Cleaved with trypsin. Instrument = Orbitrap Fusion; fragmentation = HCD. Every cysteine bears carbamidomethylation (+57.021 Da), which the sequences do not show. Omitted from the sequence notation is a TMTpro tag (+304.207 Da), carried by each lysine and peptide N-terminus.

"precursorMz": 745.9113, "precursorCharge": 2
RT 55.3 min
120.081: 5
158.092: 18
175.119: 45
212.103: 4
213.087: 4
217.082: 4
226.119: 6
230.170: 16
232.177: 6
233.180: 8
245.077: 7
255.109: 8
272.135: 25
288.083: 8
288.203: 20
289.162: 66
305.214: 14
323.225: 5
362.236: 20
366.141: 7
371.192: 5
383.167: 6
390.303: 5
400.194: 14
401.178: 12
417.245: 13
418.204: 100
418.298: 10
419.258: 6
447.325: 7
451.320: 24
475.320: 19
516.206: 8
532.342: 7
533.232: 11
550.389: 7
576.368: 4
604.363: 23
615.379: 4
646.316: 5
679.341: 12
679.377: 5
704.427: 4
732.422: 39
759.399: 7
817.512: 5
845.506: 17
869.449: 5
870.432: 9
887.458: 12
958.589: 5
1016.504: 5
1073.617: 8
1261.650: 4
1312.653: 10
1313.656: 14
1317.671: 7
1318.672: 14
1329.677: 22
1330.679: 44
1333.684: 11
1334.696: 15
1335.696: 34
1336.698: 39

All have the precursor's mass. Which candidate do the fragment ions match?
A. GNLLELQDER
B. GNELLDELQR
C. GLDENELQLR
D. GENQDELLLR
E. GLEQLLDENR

The answer is E.

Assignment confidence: secure, 99%
What each peak is: 158.092 is y1-NH3+; 175.119 is y1+; 217.082 is internal DE-CO; 245.077 is internal DE; 272.135 is y2-NH3+; 289.162 is y2+; 305.214 is cleaved tag; 362.236 is b1+; 371.192 is internal LEQ; 400.194 is y3-H2O+; 401.178 is y3-NH3+; 418.204 is y3+; 447.325 is a2+; 475.320 is b2+; 516.206 is y4-NH3+; 533.232 is y4+; 576.368 is a3+; 604.363 is b3+; 646.316 is y5+; 704.427 is a4+; 732.422 is b4+; 759.399 is y6+; 817.512 is a5+; 845.506 is b5+; 869.449 is y7-H2O+; 870.432 is y7-NH3+; 887.458 is y7+; 958.589 is b6+; 1016.504 is y8+; 1073.617 is b7+